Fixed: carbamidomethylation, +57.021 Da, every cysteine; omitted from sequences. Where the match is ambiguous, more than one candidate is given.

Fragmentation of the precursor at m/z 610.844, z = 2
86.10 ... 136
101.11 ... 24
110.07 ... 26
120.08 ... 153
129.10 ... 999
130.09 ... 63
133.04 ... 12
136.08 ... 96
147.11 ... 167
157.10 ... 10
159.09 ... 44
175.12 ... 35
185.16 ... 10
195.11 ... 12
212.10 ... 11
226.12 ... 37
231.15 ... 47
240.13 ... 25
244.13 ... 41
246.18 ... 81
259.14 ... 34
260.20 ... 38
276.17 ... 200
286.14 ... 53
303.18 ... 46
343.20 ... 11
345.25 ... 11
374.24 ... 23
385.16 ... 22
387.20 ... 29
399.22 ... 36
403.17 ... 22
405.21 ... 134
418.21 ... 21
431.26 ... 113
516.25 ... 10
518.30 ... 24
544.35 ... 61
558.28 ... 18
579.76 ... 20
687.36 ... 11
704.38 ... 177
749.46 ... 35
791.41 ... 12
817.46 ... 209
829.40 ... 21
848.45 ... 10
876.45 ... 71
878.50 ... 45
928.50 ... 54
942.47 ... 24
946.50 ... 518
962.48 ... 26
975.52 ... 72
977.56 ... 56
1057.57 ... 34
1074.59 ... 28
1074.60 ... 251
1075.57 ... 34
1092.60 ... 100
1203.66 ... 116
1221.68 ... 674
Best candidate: KDVEGSLFVVK
How sure: strong
Runners-up: -
Mods: none | Elemental formula: C56H93N13O17 | Share of listed intensity explained: 43% | Bonds covered: 7 of 10 | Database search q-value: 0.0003 | Neutral mass: 1219.673 Da
Peak identities: 129.10 is y1-H2O | 147.11 is y1 | 120.08 is Imm-F | 86.10 is Imm-L/I | 405.21 is int GSLF | 1092.60 is y10 | 246.18 is y2 | 975.52 is b9 | 876.45 is b8 | 130.09 is y1-NH3 | 977.56 is y9 | 286.14 is int VEG | 878.50 is y8 | 244.13 is b2 | 226.12 is b2-H2O | 749.46 is y7 | 1057.57 is b10-NH3 | 1075.57 is y10-NH3 | 1074.59 is b10 | 101.11 is a1 | 345.25 is y3 | 343.20 is b3

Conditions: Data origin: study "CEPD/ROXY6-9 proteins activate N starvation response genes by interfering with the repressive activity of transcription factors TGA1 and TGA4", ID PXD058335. The sample was obtained from Arabidopsis thaliana. Experimental condition: strain: Col-0; material: root; treatment: biotin 150 µM, 1 h; extract: streptavidin pull-down of biotinylated proteins. The enzyme used for digestion was trypsin. The measurements were made on Q Exactive HF. Charge deconvolution was applied to those fragments whose charge was readable.